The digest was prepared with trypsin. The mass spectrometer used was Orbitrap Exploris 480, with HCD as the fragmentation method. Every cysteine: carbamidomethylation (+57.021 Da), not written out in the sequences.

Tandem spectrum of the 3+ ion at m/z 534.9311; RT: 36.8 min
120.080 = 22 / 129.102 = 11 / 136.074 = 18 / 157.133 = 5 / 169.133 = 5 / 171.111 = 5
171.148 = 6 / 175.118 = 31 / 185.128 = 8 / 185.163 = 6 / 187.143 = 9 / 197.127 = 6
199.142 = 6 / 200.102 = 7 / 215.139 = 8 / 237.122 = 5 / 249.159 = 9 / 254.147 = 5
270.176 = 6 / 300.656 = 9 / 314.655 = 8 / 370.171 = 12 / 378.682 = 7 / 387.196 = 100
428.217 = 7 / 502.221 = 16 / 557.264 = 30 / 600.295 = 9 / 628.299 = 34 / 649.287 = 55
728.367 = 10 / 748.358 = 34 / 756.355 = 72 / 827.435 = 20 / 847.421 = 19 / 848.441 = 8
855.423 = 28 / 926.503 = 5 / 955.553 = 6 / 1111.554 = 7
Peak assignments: 175.118 [y1 +R] | 387.196 [y3 +PD] | 502.221 [y4 +D] | 649.287 [y5 +F] | 748.358 [y6 +V] | 847.421 [y7 +V] | 557.264 [b5] | 628.299 [b6 +A] | 314.655 [b6^2] | 756.355 [b7 +Q] | 378.682 [b7^2] | 855.423 [b8 +V] | 428.217 [b8^2] | 370.171 [y3-NH3] | 728.367 [a7] | 827.435 [a8] | 157.133 [int. LA-CO] | 171.111 [int. GL] | 171.148 [int. VV-CO] | 185.128 [int. LA] | 199.142 [int. VV] | 200.102 [int. AQ] | 120.080 [Imm-F]
Possible sequences:
#1 DRDGLAQVVFDPDR: 0.90
Modified residues: none | Calculated mass: 1601.7798 Da | Intensity explained: 81% | Neutral mass: 1601.771 Da | Order not fixed by the main ion series: D1-L5, P12-D13